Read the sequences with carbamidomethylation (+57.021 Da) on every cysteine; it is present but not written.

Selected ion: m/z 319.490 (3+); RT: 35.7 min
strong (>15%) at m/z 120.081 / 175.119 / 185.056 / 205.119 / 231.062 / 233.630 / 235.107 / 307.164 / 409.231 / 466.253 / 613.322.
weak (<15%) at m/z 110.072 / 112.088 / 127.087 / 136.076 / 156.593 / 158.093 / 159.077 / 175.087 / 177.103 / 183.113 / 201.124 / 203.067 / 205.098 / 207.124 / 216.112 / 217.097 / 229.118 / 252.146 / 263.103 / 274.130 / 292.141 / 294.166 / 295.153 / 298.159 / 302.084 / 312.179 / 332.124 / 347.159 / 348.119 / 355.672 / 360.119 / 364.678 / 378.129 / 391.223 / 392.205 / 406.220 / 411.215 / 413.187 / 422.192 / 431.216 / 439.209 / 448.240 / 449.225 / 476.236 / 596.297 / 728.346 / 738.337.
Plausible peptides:
  LDDFGPHR [90%]
Modified residues: none; Formula: C42H61N13O13; Calculated mass: 955.4512 Da; Intensity explained: 87%; Bond coverage: 7 of 7; Measured neutral mass: 955.448 Da
Marked peaks: y4 at 466.253, Imm-F at 120.081, y3 at 409.231, y1 at 175.119, y5 at 613.322, y5++ at 307.164, int(DF-CO) at 235.107, y3++ at 205.119, y4++ at 233.630, int(DD) at 231.062, y2 at 312.179, int(DD-CO) at 203.067, y7++ at 422.192, y4-NH3 at 449.225, Imm-H at 110.072, a2 at 201.124, int(DF) at 263.103, y3-NH3 at 392.205, y6++ at 364.678, y2-NH3 at 295.153, int(FG) at 205.098, int(FG-CO) at 177.103, int(GPH) at 292.141, y5-NH3 at 596.297, b2 at 229.118, y1-NH3 at 158.093, y2-H2O at 294.166, y6 at 728.346, y2++ at 156.593, y7-H2O++ at 413.187, y3-H2O at 391.223, int(DDF) at 378.129, y4-H2O at 448.240, int(FGPH) at 439.209, y6-H2O++ at 355.672, Imm-R-NH3 at 112.088

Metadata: Sample source (organism): Homo sapiens. Fragmentation was carried out by HCD.